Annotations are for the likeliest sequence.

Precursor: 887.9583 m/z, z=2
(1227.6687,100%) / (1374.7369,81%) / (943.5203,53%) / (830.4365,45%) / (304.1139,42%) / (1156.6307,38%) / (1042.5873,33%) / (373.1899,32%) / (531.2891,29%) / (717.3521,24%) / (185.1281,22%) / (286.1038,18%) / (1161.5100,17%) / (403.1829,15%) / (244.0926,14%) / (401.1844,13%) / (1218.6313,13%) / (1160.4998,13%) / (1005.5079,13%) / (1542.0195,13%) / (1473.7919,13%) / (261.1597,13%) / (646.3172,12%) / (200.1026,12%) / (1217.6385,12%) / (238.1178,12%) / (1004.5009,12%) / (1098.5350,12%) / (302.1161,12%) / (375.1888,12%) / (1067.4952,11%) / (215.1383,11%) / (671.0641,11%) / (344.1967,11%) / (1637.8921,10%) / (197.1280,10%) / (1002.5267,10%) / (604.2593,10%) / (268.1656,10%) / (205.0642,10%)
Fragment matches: 531.2891 (y4), 646.3172 (y5 +D), 717.3521 (y6 +A), 830.4365 (y7 +L), 943.5203 (y8 +I), 1042.5873 (y9 +V), 1156.6307 (y10 +N), 1227.6687 (y11 +A), 1374.7369 (y12 +F), 205.0642 (b2 +M[+15.9949]G), 302.1161 (b3 +P), 401.1844 (b4 +V), 238.1178 (b3-CH4SO), 373.1899 (a4), 185.1281 (int LA), 197.1280 (int PV), 344.1967 (int PVF)
Proposed peptide: M[+15.9949]GPVFANVILADEINR (confidence 99%)
Chemical formula: C78H127N21O24S; Monoisotopic mass: 1773.9084 Da; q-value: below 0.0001; Protein's organism: Chlorobaculum tepidum; Residues the ladder does not order: M1-G2, E13-R16

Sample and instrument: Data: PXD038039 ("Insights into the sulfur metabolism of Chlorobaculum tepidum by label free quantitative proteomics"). The sample comes from Chlorobaculum tepidum TLS. Conditions of this sample: material: whole cell lysate; time: 40 hours post incubation. Digested with trypsin. These are HCD spectra.